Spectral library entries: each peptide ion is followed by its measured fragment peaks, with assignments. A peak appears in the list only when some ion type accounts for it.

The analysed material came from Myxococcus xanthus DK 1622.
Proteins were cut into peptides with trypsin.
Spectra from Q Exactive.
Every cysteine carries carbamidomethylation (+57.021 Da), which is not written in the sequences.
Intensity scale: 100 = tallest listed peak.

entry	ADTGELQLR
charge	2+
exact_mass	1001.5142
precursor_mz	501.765
74.0608, 32 <immonium T>
84.0450, 22 <immonium E-H2O>
86.0971, 100 <immonium L/I>
88.0400, 5 <immonium D>
101.0714, 7 <immonium Q>
102.0554, 20 <immonium E>
158.0920, 6 <y1-NH3>
159.0765, 32 <a2>
175.1189, 41 <y1>
187.0712, 27 <b2>
270.1077, 6 <b3-H2O>
288.1192, 10 <b3>
288.2031, 10 <y2>
399.7272, 6 <y7-H2O²⁺>
416.2619, 14 <y3>
457.2417, 9 <y8-H2O²⁺>
529.3453, 28 <y4>
658.3912, 12 <y5>
715.4092, 38 <y6>
816.4558, 19 <y7>
Confidence: 99%